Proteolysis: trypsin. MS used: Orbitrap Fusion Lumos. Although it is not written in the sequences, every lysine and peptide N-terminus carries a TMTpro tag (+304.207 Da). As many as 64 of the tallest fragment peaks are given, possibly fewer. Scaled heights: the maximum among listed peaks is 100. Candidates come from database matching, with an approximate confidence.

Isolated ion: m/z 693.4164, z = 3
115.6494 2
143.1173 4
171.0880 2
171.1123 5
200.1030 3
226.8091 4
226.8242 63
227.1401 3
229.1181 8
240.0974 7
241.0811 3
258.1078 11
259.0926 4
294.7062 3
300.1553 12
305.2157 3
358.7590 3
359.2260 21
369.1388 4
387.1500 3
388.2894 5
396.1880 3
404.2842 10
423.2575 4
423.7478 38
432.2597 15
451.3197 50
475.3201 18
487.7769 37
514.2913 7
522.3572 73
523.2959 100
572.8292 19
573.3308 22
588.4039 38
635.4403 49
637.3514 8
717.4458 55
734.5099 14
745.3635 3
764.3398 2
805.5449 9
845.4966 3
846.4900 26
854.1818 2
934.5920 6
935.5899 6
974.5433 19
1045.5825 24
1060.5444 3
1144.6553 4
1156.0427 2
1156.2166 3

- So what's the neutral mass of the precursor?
  Multiplying (m/z − 1.00728) by 3 gives a neutral mass of 2077.227 Da.

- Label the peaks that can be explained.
  451.3197 y1; 522.3572 y2; 635.4403 y3; 734.5099 y4; 805.5449 y5; 934.5920 y6; 404.2842 b1; 475.3201 b2; 588.4039 b3; 717.4458 b4; 846.4900 b5; 974.5433 b6; 1045.5825 b7; 1144.6553 b8; 143.1173 internal-AV-CO; 171.1123 internal-AV; 200.1030 internal-QA; 229.1181 internal-VE; 240.0974 internal-EQ-H2O; 241.0811 internal-EE-H2O; 258.1078 internal-EQ; 259.0926 internal-EE; 300.1553 internal-AVE; 369.1388 internal-EEQ-H2O; 387.1500 internal-EEQ; 305.2157 tag ion; 935.5899 y6 isotope

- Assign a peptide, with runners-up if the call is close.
  VALEEQAVEAVLAK (99%)

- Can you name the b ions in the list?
  b1, b2, b3, b4, b5, b6, b7 and b8.